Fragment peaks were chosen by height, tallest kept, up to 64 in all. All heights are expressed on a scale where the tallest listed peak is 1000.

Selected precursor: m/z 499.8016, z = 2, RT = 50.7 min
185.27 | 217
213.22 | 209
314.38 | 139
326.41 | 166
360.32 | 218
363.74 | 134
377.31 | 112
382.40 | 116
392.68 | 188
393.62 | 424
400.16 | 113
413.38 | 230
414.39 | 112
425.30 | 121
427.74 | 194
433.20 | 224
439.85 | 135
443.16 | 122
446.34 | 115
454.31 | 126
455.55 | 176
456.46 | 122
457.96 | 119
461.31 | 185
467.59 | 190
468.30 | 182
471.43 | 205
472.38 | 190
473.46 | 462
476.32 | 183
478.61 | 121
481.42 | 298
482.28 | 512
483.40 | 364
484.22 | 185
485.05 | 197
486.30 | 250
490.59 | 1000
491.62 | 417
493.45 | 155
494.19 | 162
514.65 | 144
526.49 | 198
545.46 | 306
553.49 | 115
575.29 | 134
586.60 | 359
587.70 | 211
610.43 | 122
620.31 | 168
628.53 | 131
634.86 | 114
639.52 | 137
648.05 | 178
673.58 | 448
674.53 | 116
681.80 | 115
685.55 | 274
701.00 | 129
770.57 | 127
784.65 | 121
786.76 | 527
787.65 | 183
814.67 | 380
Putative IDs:
1. IAEVLLNAR 99%
Mods: none | Molecular formula: C44H79N13O13 | Mass error: -3.4 ppm | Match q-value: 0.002 | Precursor neutral mass: 997.589 Da | Residues the ladder does not order: I1-A2, N7-R9
Assigned peaks: 360.32 -> y3, 473.46 -> y4, 586.60 -> y5, 685.55 -> y6, 814.67 -> y7, 185.27 -> b2, 314.38 -> b3, 413.38 -> b4, 526.49 -> b5, 639.52 -> b6

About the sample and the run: The sample under study is from Homo sapiens. Proteolysis: trypsin. These are CID spectra acquired on LTQ Orbitrap Velos. Expect fragment mass errors of up to 0.5 m/z.